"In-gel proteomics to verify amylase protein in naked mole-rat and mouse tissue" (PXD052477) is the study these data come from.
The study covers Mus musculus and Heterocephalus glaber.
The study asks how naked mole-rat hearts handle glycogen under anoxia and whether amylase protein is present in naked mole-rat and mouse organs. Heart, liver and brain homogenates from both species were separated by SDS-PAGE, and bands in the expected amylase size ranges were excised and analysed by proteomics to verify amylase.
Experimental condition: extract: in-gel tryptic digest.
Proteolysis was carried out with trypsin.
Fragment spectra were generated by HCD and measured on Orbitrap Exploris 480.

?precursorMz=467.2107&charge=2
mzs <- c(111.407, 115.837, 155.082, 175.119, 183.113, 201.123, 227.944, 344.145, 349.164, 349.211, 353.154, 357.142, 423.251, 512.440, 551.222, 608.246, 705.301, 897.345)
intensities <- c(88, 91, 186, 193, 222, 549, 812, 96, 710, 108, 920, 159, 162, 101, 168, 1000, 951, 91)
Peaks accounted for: 155.082 is internal PG, 175.119 is y_1, 201.123 is a_2, 344.145 is y_6-H2O(2+), 349.164 is y_2, 353.154 is y_6(2+), 357.142 is internal PGSD, 551.222 is y_4, 608.246 is y_5, 705.301 is y_6
Hits:
1. EVPGSDC(pam)R [90%]
Mods: propionamide on C7
Chemical formula: C36H60N12O15S
Matched intensity: 75%
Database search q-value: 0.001
Neutral mass: 932.407 Da